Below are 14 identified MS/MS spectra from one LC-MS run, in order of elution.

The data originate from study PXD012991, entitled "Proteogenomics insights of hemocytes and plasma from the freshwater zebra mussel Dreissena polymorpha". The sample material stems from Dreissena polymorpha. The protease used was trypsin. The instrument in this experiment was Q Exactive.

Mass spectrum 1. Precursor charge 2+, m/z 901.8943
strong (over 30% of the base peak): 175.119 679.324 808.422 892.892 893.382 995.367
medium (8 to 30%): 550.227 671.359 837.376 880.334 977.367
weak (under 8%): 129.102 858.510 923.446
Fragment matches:
175.119	y1
550.227	internal DYRD
671.359	y5
679.324	y10(2+)
808.422	y6
837.376	y14(2+)
880.334	b8
892.892	p-H2O(2+)
893.382	p-NH3(2+)
923.446	y7
977.367	b9-H2O
995.367	b9
Peptide candidates: {"EGSGDYRDDHPVYHR": "90%"}
Molecular formula: C76H107N25O27; Calculated monoisotopic mass: 1801.7768 Da; Taxon: Dreissena polymorpha; Neutral mass: 1801.774 Da

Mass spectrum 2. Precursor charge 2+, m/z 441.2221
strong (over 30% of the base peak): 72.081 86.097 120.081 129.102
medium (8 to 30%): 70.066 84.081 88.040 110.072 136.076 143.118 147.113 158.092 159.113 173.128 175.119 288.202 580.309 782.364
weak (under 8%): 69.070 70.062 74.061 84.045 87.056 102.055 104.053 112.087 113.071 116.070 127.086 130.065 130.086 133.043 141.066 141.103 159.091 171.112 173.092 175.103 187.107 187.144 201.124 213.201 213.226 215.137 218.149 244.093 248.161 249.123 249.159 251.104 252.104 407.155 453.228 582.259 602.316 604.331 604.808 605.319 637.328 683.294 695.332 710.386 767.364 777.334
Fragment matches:
72.081	Imm-V
84.045	Imm-E-H2O
86.097	Imm-L/I
88.040	Imm-D
102.055	Imm-E
112.087	Imm-R-NH3
136.076	Imm-Y
158.092	y1-NH3
159.113	a2
175.119	y1
187.107	b2
288.202	y2
580.309	y4
695.332	y5
782.364	y6
Peptide candidates: {"VSDYEIR": "95%"}
Molecular formula: C38H60N10O14; Calculated monoisotopic mass: 880.4290 Da; Taxon: Dreissena polymorpha; Neutral mass: 880.430 Da

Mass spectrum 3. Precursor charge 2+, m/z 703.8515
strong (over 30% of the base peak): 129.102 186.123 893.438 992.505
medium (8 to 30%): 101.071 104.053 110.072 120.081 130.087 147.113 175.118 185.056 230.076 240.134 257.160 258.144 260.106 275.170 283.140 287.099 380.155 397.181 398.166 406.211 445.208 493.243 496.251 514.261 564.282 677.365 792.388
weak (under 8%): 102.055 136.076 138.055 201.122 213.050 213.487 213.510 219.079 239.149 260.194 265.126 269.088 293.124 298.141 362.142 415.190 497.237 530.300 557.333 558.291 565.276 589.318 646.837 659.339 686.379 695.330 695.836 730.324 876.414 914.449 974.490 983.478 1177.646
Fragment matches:
101.071	Imm-Q
104.053	Imm-M
129.102	y1-H2O
130.087	y1-NH3
147.113	y1
186.123	internal GK
201.122	internal VT
213.050	b2-NH3
219.079	internal SM
230.076	b2
257.160	y2-H2O
258.144	y2-NH3
260.106	internal MQ
269.088	b3-H2O
275.170	y2
287.099	b3
397.181	b4-H2O
398.166	b4-NH3
406.211	y3
415.190	b4
493.243	y4
496.251	b5-H2O
497.237	b5-NH3
514.261	b5
564.282	y5
589.318	y11(2+)
677.365	y6
695.330	p-NH3(2+)
695.836	p-NH3(2+) iso1
792.388	y7
876.414	y8-NH3
893.438	y8
914.449	b9
974.490	y9-H2O
983.478	b10-H2O
992.505	y9
Peptide candidates: {"DNGKVTDLASMQK": "99%"}
Molecular formula: C57H99N17O22S; Calculated monoisotopic mass: 1405.6871 Da; Taxon: Dreissena polymorpha; Neutral mass: 1405.688 Da

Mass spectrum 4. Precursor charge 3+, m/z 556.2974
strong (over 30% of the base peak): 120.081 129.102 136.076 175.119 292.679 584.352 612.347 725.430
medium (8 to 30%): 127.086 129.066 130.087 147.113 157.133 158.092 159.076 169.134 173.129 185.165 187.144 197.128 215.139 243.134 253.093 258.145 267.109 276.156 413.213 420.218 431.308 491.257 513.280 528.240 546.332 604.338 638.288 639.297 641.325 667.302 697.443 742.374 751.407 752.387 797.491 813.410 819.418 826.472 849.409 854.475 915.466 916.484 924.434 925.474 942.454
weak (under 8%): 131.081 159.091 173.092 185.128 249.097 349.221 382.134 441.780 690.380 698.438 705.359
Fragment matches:
129.102	y1-H2O
130.087	y1-NH3
147.113	y1
157.133	a2
185.128	b2
258.145	y2-H2O
276.156	y2
382.134	internal DHE
413.213	y3
513.280	b5
528.240	y4
584.352	a6
612.347	b6
641.325	y5
725.430	b7
742.374	y6
813.410	y7
854.475	b8
924.434	y8-H2O
942.454	y8
Peptide candidates: {"AIRDGVIEATIDHEK": "99%"}
Molecular formula: C71H119N21O25; Calculated monoisotopic mass: 1665.8686 Da; Taxon: Dreissena polymorpha; Neutral mass: 1665.870 Da

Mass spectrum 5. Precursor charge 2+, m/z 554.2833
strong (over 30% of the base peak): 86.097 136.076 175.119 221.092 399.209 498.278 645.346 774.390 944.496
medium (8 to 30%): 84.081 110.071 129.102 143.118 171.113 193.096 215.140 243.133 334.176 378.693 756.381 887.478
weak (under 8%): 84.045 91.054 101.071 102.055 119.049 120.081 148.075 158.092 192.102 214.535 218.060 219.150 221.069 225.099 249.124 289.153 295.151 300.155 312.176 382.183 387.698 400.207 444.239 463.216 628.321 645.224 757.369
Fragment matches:
84.045	Imm-E-H2O
86.097	Imm-L/I
102.055	Imm-E
110.071	Imm-H
120.081	Imm-F
136.076	Imm-Y
143.118	internal GL-CO
158.092	y1-NH3
171.113	internal GL
175.119	y1
193.096	a2
215.140	internal LE-CO
221.092	b2
225.099	internal SH
243.133	internal LE
295.151	y2-NH3
300.155	internal GLE
312.176	y2
334.176	b3
378.693	y6-H2O(2+)
382.183	y3-NH3
387.698	y6(2+)
399.209	y3
444.239	y7(2+)
463.216	b4
498.278	y4
628.321	y5-NH3
645.346	y5
756.381	y6-H2O
757.369	y6-NH3
774.390	y6
887.478	y7
944.496	y8
Peptide candidates: {"YGLEFVSHR": "99%"}
Molecular formula: C51H74N14O14; Calculated monoisotopic mass: 1106.5509 Da; Neutral mass: 1106.552 Da

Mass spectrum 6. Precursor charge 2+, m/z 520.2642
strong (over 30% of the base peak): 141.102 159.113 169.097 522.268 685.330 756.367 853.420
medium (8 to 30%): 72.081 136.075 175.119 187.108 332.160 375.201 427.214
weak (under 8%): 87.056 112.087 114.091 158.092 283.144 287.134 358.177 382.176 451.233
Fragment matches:
72.081	Imm-V
112.087	Imm-R-NH3
136.075	Imm-Y
158.092	y1-NH3
159.113	a2
169.097	b2-H2O
175.119	y1
187.108	b2
287.134	y2-NH3
332.160	internal PAY
375.201	y3
382.176	internal AYF
427.214	y7(2+)
522.268	y4
685.330	y5
756.367	y6
853.420	y7
Peptide candidates: {"SVPAYFAER": "99%"}
Molecular formula: C48H70N12O14; Calculated monoisotopic mass: 1038.5134 Da; Taxon: Dreissena polymorpha; Neutral mass: 1038.514 Da

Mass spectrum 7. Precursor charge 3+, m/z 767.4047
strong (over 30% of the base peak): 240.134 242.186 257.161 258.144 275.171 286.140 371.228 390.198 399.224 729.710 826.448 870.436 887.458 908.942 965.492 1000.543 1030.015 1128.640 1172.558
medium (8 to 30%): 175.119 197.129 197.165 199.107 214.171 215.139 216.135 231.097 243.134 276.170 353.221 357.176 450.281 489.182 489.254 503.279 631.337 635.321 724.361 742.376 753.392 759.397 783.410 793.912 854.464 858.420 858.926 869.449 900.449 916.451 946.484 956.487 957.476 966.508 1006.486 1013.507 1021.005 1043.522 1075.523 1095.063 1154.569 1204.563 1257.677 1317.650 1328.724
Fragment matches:
197.129	internal LT-H2O
215.139	internal LT
231.097	internal TE
242.186	b2
243.134	internal EL
257.161	y2-H2O
258.144	y2-NH3
275.171	y2
353.221	b3-H2O
357.176	internal QLD
371.228	b3
390.198	y3
489.182	internal TEEE
503.279	y4
631.337	y5
729.710	y18(3+)
742.376	y6-NH3
759.397	y6
793.912	y13(2+)
858.420	y14(2+)
869.449	y7-H2O
870.436	y7-NH3
887.458	y7
900.449	y15-NH3(2+)
908.942	y15(2+)
956.487	y16-H2O(2+)
965.492	y16(2+)
1000.543	y8
1013.507	b17(2+)
1021.005	y17-H2O(2+)
1030.015	y17(2+)
1043.522	b9
1128.640	y9
1154.569	b10-H2O
1172.558	b10
1257.677	y10
1328.724	y11
Peptide candidates: {"IKELTEEEAEKLQQQLDQK": "99%"}
Molecular formula: C98H166N26O37; Calculated monoisotopic mass: 2299.1907 Da; Neutral mass: 2299.192 Da

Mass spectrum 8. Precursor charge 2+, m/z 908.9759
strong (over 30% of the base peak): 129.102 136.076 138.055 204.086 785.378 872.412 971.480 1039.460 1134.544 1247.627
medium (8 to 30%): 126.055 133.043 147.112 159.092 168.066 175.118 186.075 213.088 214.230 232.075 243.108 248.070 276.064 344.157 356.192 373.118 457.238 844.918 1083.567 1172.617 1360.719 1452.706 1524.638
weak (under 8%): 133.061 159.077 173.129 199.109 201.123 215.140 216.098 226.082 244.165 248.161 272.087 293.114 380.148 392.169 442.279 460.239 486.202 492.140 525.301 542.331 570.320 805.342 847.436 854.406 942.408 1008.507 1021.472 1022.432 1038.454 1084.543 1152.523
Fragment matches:
136.076	Imm-Y
175.118	y1
215.140	b2
216.098	internal TN
243.108	internal NQ
344.157	internal TNQ
356.192	internal NQL
457.238	b4
542.331	a5
570.320	b5
785.378	y7
854.406	y8-H2O
872.412	y8
971.480	y9
1134.544	y10
1247.627	y11
1360.719	y12
Peptide candidates: {"ITNQLIYVSPPSEEAR": "99%"}
Molecular formula: C80H129N21O27; Calculated monoisotopic mass: 1815.9367 Da; Taxon: Dreissena polymorpha; Neutral mass: 1815.937 Da

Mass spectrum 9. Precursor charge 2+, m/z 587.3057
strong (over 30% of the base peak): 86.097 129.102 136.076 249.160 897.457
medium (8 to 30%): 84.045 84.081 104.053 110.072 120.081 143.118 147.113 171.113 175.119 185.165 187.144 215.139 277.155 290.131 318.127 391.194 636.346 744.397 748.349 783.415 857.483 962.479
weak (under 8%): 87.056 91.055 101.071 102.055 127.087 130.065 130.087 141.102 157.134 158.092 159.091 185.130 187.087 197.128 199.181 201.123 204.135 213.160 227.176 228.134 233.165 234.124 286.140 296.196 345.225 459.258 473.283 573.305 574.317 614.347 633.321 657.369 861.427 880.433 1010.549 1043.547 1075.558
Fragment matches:
84.045	Imm-Q-NH3
86.097	Imm-L/I
87.056	Imm-N
101.071	Imm-Q
120.081	Imm-F
136.076	Imm-Y
143.118	internal GI-CO
158.092	y1-NH3
171.113	internal GI
175.119	y1
228.134	internal IN
249.160	a2
277.155	b2
345.225	y3
391.194	b3
473.283	y4
636.346	y5
783.415	y6
880.433	y7-NH3
897.457	y7
1010.549	y8
Peptide candidates: {"YINFYQGIR": "99%"}
Molecular formula: C56H80N14O14; Calculated monoisotopic mass: 1172.5978 Da; Neutral mass: 1172.597 Da

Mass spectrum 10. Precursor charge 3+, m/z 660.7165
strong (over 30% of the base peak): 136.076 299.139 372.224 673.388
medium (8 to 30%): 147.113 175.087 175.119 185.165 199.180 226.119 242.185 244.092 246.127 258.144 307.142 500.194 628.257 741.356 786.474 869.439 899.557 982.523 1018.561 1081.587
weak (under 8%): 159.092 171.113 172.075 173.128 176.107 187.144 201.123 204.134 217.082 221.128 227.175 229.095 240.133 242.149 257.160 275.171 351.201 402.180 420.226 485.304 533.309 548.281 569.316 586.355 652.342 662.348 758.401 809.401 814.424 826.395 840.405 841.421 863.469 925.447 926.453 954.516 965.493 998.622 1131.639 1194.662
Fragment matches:
147.113	y1
242.185	b2
257.160	y2-H2O
258.144	y2-NH3
275.171	y2
372.224	y3
485.304	y4
500.194	internal PTDAD
586.355	y5
628.257	internal PTDADQ
673.388	y6
786.474	y7
869.439	b8
899.557	y8
965.493	b9-NH3
982.523	b9
998.622	y9
1081.587	b10
1194.662	b11
Peptide candidates: {"KIPTDADQLVIISTLPQK": "99%"}
Molecular formula: C89H154N22O28; Calculated monoisotopic mass: 1979.1303 Da; Taxon: Dreissena polymorpha; Neutral mass: 1979.128 Da
Likely also present: YYGGNEYIDKIELLC(+57.02)K, 3+, precursor 659.99. Ions: y2 307.142, y3 420.226, y4 533.309, y8 1018.561, y9 1131.639

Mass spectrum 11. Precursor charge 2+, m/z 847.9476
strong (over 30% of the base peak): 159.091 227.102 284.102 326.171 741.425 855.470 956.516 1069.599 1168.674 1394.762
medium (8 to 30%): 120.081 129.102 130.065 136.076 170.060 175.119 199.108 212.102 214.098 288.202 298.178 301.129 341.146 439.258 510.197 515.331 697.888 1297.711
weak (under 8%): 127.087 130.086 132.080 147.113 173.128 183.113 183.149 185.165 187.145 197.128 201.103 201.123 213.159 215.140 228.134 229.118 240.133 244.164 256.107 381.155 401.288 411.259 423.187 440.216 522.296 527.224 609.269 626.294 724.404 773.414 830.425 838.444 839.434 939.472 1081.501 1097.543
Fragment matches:
159.091	Imm-W
175.119	y1
185.165	internal VI-CO
187.145	internal IT-CO
197.128	internal IT-H2O
199.108	internal PE-CO
201.123	internal EV-CO
212.102	internal NP
213.159	internal VI
215.140	internal IT
227.102	internal PE
228.134	internal NI
229.118	internal EV
284.102	b2-NH3
288.202	y2
301.129	b2
326.171	internal PEV
341.146	internal NPE
381.155	b3-NH3
401.288	y3
439.258	internal PEVI
440.216	internal NPEV
510.197	b4-NH3
515.331	y4
527.224	b4
609.269	b5-NH3
626.294	b5
697.888	y12(2+)
724.404	y6-NH3
741.425	y6
838.444	y7-NH3
839.434	p-NH3(2+)
855.470	y7
956.516	y8
1069.599	y9
1168.674	y10
1297.711	y11
1394.762	y12
Peptide candidates: {"WNPEVITNPENIIR": "99%"}
Molecular formula: C76H119N21O23; Calculated monoisotopic mass: 1693.8788 Da; Taxon: Dreissena polymorpha; Neutral mass: 1693.881 Da

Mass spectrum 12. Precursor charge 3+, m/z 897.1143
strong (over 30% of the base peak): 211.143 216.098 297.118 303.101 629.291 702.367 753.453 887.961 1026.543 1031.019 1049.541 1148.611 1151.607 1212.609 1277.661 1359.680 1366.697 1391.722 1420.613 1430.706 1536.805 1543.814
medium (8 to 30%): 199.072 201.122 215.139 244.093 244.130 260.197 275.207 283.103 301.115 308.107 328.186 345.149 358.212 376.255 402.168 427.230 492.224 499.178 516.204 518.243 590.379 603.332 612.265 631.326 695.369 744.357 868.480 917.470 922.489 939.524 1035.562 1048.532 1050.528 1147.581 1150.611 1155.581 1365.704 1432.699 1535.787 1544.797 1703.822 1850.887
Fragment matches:
199.072	b2-NH3
216.098	b2
275.207	y2
283.103	internal NEG-H2O
301.115	internal NEG
358.212	internal PIF
376.255	y3
402.168	b4
492.224	internal FC(+57.02)LA
499.178	b5-NH3
516.204	b5
518.243	internal PIFC(+57.02)
590.379	y5
612.265	b6-NH3
629.291	b6
631.326	internal PIFC(+57.02)L
702.367	internal PIFC(+57.02)LA
753.453	y6
868.480	y7
922.489	y8-NH3
939.524	y8
1026.543	y9
1031.019	y18(2+)
1155.581	y10
1212.609	y11
1359.680	y12
1430.706	y13
1543.814	y14
1703.822	y15
1850.887	y16
Peptide candidates: {"TNEGNIPIFC(+57.02)LAFGESADYTLTKK": "99%"}
Molecular formula: C120H185N29O39S; Calculated monoisotopic mass: 2688.3105 Da; Taxon: Dreissena polymorpha; Neutral mass: 2688.321 Da

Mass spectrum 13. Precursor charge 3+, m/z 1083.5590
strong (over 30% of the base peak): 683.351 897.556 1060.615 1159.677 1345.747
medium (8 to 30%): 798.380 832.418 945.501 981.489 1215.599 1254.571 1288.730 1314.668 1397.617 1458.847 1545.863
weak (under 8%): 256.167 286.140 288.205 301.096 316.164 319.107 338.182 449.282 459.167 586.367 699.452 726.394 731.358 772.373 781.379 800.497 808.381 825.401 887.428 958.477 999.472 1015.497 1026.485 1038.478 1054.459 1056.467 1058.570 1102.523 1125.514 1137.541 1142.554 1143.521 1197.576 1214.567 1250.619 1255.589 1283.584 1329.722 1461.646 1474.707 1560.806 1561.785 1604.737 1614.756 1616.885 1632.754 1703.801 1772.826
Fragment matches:
256.167	internal VGV
286.140	internal GEV
288.205	y2
301.096	internal C(+57.02)SA-H2O
316.164	b3-H2O
319.107	internal C(+57.02)SA
338.182	internal HSL
449.282	y8(2+)
586.367	y5
699.452	y6
772.373	b15-H2O(2+)
781.379	b15(2+)
800.497	y7
897.556	y8
1015.497	b10
1060.615	y9
1102.523	b11
1159.677	y10
1197.576	b12-H2O
1215.599	b12
1288.730	y11
1314.668	b13
1345.747	y12
1458.847	y13
1474.707	b14
1545.863	y14
1614.756	b16-H2O
1616.885	y15
1632.754	b16
1703.801	b17
1772.826	b18-H2O
Peptide candidates: {"FSVGVSETAHSLVC(+57.02)SAASLGEVYPTLNAILR": "99%"}
Molecular formula: C143H230N38O46S; Calculated monoisotopic mass: 3247.6547 Da; Taxon: Dreissena polymorpha; Neutral mass: 3247.655 Da

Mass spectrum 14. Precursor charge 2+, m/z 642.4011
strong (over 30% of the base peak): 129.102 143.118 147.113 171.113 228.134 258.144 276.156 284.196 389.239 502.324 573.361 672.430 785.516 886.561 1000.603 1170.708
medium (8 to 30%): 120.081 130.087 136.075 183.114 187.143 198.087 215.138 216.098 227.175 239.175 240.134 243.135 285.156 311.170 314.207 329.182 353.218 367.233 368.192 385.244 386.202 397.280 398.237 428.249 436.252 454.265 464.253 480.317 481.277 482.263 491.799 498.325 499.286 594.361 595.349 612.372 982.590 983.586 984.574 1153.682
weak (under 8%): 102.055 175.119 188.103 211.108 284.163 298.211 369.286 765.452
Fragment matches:
102.055	Imm-E
129.102	y1-H2O
130.087	y1-NH3
143.118	a2
147.113	y1
171.113	b2
187.143	internal TL-CO
188.103	internal NT-CO
198.087	internal NT-H2O
215.138	internal TL
216.098	internal NT
227.175	internal LL
228.134	internal LN
243.135	internal LE
258.144	y2-H2O
276.156	y2
284.196	b3
285.156	internal GLN
298.211	internal ALL
311.170	internal LNT-H2O
314.207	internal TLV
329.182	internal LNT
385.244	internal TLVA
386.202	internal GLNT
389.239	y3
397.280	internal LVAL
398.237	b4
428.249	internal NTLV
481.277	b5-H2O
482.263	b5-NH3
491.799	y9-H2O(2+)
499.286	b5
502.324	y4
573.361	y5
594.361	b6-H2O
595.349	b6-NH3
612.372	b6
672.430	y6
765.452	b8-NH3
785.516	y7
886.561	y8
982.590	y9-H2O
983.586	y9-NH3
1000.603	y9
1153.682	y11-NH3
1170.708	y11
Peptide candidates: {"LGLNTLVALLEK": "99%"}
Molecular formula: C59H106N14O17; Calculated monoisotopic mass: 1282.7860 Da; Taxon: Dreissena polymorpha; Neutral mass: 1282.788 Da